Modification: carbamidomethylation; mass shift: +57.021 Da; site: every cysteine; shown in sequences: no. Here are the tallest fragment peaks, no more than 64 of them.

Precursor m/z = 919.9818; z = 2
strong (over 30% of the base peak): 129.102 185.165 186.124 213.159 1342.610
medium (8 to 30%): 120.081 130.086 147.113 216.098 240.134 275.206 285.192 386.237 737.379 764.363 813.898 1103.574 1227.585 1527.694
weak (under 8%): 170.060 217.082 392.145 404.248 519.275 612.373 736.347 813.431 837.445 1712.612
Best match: VLVGKN[Deamidated]FEDVAFDEKK, probability 99%
Modified residues: deamidation on N6
Elemental formula: C84H131N19O27
Calculated mass: 1837.9462 Da
Share of listed intensity explained: 84%
Cleavages seen: 9 of 15
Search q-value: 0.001
Interpreted peaks: 120.08 immonium F; 129.10 y1-18; 130.09 y1-17; 147.11 y1; 185.17 a2; 186.12 int. GK; 213.16 b2; 275.21 y2; 285.19 int. VGK; 386.24 y3-18; 392.15 int. N[Deamidated]FE; 404.25 y3; 519.28 y4; 612.37 b6; 737.38 y6; 764.36 y13^2; 813.90 y14^2; 1227.59 y10; 1342.61 y11

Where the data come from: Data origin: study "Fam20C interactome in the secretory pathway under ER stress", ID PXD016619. Species: Homo sapiens. Sample conditions: strain: HepG2; material: cells; genotype: FLAG-tagged Fam20C overexpression; extract: anti-FLAG immunoprecipitation, in-gel digest. The proteins had been digested by trypsin. These are HCD spectra acquired on Q Exactive.